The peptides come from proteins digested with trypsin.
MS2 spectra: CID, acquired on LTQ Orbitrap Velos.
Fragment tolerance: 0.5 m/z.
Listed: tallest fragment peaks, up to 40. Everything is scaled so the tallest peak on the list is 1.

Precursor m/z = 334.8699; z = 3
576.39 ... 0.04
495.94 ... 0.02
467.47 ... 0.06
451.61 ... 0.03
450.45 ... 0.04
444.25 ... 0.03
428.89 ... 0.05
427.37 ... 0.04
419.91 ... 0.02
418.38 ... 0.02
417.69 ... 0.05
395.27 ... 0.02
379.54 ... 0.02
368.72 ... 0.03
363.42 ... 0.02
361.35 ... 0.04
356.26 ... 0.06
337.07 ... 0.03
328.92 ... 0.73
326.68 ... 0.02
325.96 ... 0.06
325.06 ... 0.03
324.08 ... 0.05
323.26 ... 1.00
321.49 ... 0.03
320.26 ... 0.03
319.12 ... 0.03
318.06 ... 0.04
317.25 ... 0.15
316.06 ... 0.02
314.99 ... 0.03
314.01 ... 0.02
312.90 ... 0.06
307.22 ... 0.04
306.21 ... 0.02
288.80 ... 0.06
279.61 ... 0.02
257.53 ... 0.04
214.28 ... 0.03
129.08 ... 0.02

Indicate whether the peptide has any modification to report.
No, nothing to report.

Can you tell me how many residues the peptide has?
Its length is 10 residues.

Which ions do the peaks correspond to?
361.35 y3, 576.39 y5, 288.80 y5++, 356.26 b4, 427.37 b5, 328.92 precursor-H2O+++

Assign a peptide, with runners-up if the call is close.
KGAVASQTLK
Probability: 95%

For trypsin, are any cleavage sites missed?
Count: 1. Location: after K1.

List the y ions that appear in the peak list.
y3 and y5.

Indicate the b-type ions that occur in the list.
b4 and b5.